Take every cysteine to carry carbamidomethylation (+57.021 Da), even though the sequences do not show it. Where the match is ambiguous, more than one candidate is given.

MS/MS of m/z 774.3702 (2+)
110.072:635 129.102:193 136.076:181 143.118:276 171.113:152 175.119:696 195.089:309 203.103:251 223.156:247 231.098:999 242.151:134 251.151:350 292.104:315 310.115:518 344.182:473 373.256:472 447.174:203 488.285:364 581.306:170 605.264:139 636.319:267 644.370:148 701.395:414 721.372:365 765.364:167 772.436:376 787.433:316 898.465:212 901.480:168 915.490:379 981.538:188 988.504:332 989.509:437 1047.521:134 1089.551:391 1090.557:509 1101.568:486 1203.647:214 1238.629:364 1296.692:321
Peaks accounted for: 175.119: y1 | 110.072: imm H | 310.115: b3 | 1101.568: y9 | 373.256: y3 | 915.490: y8 | 488.285: y4 | 1238.629: y10 | 787.433: y7 | 292.104: b3-H2O | 195.089: b2 | 898.465: y8-NH3 | 447.174: b4 | 765.364: precursor-H2O^2+
Sequence: HGDHWQALDDVVR (high, 99%)
PTMs: none; Formula: C67H98N22O21; Bonds covered: 8 of 12; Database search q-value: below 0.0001; Order not shown by the fragments: H1-G2, A7-D9

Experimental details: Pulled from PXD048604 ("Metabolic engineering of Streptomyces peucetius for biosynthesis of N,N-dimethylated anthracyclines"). Source species: Streptomyces peucetius subsp. caesius. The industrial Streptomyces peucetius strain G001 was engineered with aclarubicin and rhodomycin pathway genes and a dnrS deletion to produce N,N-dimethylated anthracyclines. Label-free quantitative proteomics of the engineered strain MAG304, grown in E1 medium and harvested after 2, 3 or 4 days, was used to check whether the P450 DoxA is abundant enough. Protein cleavage by trypsin. Acquisition: HCD on Q Exactive HF.